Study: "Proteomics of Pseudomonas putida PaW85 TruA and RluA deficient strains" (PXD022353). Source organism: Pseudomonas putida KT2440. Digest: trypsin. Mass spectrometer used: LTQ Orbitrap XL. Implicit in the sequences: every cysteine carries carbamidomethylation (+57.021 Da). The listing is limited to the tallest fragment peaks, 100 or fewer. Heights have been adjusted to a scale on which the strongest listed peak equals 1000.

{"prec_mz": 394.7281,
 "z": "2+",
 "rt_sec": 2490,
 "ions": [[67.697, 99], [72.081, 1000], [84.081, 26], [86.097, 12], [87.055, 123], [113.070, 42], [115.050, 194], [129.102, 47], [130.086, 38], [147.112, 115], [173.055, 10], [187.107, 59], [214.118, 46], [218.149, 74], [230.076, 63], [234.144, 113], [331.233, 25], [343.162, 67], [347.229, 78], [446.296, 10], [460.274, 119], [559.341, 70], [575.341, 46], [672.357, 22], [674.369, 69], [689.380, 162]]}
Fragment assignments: 72.081: immonium V | 84.081: immonium K-17 | 86.097: immonium L/I | 87.055: immonium N | 129.102: y1-18 | 130.086: y1-17 | 147.112: y1 | 214.118: b2 | 234.144: y2 | 343.162: b3 | 347.229: y3 | 446.296: y4 | 575.341: y5 | 672.357: y6-17 | 689.380: y6
Ranked matches:
1) VNEVLSK (99%)
Modifications: none; Elemental formula: C34H61N9O12; Monoisotopic mass: 787.4440 Da; Explained intensity: 70%; Cleavages seen: 6 of 6; Protein's organism: Pseudomonas putida
Likely co-fragmented peptide: GGDVELAK/2 at m/z 394.71, with 115.050: b2 | 218.149: y2 | 230.076: b3 | 331.233: y3 | 460.274: y4 | 559.341: y5 | 674.369: y6